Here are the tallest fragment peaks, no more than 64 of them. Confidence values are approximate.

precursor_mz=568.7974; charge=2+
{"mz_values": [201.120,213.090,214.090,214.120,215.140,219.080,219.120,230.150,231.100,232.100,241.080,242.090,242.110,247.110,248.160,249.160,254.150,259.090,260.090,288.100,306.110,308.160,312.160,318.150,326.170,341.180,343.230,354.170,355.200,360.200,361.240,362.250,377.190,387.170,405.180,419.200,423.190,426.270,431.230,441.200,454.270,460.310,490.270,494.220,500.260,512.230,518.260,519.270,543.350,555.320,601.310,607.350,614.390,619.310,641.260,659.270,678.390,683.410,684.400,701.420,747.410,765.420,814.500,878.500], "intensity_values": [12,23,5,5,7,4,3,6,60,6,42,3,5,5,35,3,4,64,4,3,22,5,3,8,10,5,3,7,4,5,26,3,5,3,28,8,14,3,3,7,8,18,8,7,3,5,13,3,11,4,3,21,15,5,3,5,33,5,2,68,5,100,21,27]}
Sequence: EEISAM[Oxidation]VLTK
How sure: secure
PTMs: oxidation on M6
Calculated mass: 1135.5795 Da
Precursor error: +0.7 ppm
Protein: Endoplasmic reticulum chaperone BiP (Hspa5, P06761)
Observed mass: 1135.580 Da
Order not fixed by the main ion series: T9-K10
Fragment annotation:
ion	m/z
y2	248.16
y3	361.24
y4	460.31
y5	607.35
y6	678.39
y7	765.42
y8	878.50
b2	259.09
y2-H2O	230.15
y3-H2O	343.23
y5-CH4SO	543.35
y6-CH4SO	614.39
y7-CH4SO	701.42
y7-H2O	747.41
y8-CH4SO	814.50
b2-H2O	241.08
b3-H2O	354.17
b4-H2O	441.20
b5-H2O	512.23
b6-H2O	659.27
a2	231.10
int LT	215.14
int AM[Oxidation]	219.08
int M[Oxidation]V	247.11
int SAM[Oxidation]-H2O	288.10
int SAM[Oxidation]	306.11
int AM[Oxidation]V	318.15
int SAM[Oxidation]V	405.18
int AM[Oxidation]VL	431.23

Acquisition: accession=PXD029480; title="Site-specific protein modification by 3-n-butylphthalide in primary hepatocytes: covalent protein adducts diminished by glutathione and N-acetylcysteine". Species sampled: Rattus norvegicus. Digestion protease: trypsin. Instrument | Q Exactive HF-X.